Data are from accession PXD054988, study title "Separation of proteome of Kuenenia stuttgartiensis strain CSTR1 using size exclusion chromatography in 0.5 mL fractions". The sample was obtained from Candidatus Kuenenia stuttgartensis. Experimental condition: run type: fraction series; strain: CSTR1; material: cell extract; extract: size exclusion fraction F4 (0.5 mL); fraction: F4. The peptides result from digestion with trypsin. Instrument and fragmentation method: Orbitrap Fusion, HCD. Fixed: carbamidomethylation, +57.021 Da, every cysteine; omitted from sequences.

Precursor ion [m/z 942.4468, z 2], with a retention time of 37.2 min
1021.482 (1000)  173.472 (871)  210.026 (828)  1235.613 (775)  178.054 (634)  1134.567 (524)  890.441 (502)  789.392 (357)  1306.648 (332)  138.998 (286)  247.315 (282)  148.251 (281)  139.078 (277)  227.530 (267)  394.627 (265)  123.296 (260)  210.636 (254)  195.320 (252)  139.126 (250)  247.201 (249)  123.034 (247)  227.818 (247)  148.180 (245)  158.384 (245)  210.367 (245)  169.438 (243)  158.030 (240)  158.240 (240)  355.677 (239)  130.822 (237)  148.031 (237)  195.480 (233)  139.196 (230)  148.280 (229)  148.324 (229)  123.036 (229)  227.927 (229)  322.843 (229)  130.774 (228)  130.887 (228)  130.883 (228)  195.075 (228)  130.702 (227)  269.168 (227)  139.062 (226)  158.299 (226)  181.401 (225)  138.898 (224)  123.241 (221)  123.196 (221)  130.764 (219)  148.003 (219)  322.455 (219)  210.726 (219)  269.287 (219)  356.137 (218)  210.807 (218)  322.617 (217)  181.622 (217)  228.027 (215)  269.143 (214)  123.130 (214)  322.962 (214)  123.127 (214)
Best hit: LSDDFATLMTWADEIR
Posterior probability: 90%
Close rivals: none in contention
PTMs: none
Error: +1.0 ppm
Cleavages seen: 6 of 15
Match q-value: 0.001
Neutral mass: 1882.879 Da
Order not fixed by the main ion series: L1-F5, W11-R16
Fragment assignments: {"789.392": "y6+", "890.441": "y7+", "1021.482": "y8+", "1134.567": "y9+", "1235.613": "y10+", "1306.648": "y11+"}